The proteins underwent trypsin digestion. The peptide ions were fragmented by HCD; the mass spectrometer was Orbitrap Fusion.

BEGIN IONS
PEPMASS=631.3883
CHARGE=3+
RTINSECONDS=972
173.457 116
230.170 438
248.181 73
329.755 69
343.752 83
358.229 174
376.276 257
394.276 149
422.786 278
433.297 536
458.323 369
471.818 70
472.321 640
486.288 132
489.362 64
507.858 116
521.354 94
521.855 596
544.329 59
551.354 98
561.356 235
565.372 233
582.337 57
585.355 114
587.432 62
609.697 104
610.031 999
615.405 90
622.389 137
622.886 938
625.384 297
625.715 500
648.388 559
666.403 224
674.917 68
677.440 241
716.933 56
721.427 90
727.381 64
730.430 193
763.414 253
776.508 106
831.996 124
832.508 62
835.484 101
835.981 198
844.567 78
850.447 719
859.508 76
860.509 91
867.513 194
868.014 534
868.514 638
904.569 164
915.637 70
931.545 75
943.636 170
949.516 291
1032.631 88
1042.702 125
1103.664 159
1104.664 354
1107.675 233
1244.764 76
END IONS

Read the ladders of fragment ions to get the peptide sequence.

With a charge of 3+, the precursor at m/z 631.3883 amounts to 1891.143 Da as a neutral molecule.

We read the y series from the C-terminus, starting from water plus a proton (19.018):
y1 376.276: +357.258 = K(+229.16)
y2 433.297: +57.021 = G
y3 561.356: +128.059 = Q
y4 648.388: +87.032 = S
y5 763.414: +115.026 = D
y6 850.447: +87.033 = S
y7 949.516: +99.069 = V
Mass difference, last y ion to MH+: 942.63 = an unresolved gap

b series from the N-terminal end, starting value H+ (1.007):
b1 587.432: +586.425 = K(+229.16) with the terminal +229.16
b? 844.567: +257.135 = tentatively A + W, or R + T, order unknown
b? 943.636: +99.069 = V
b? 1042.702: +99.066 = V
b? 1244.764: +202.062 = tentatively A + M, or D + S, order unknown

From these steps alone: [TMT6plex]-K[TMT6plex]<gap 257.135>VVSDSQGK[TMT6plex].

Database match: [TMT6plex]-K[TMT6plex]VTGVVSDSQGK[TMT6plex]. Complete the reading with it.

VTG accounts for the 257.135 gap (calc. 257.138).
Whole peptide: calculated 1891.135 Da, measured 1891.143.

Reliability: very strong, 99%
Interpreted peaks: 230.170 is intact tag, 343.752 is b2 2+, 376.276 is y1, 394.276 is b3 2+, 422.786 is b4 2+, 433.297 is y2, 472.321 is b5 2+, 521.855 is b6 2+, 544.329 is y3-NH3, 561.356 is y3, 565.372 is b7 2+, 587.432 is b1, 622.886 is b8 2+, 625.384 is parent-H2O 3+, 625.715 is parent-NH3 3+, 648.388 is y4, 666.403 is b9 2+, 721.427 is b10-H2O 2+, 730.430 is b10 2+, 763.414 is y5, 844.567 is b4, 850.447 is y6, 915.637 is a5, 943.636 is b5, 949.516 is y7, 1042.702 is b6, 1244.764 is b8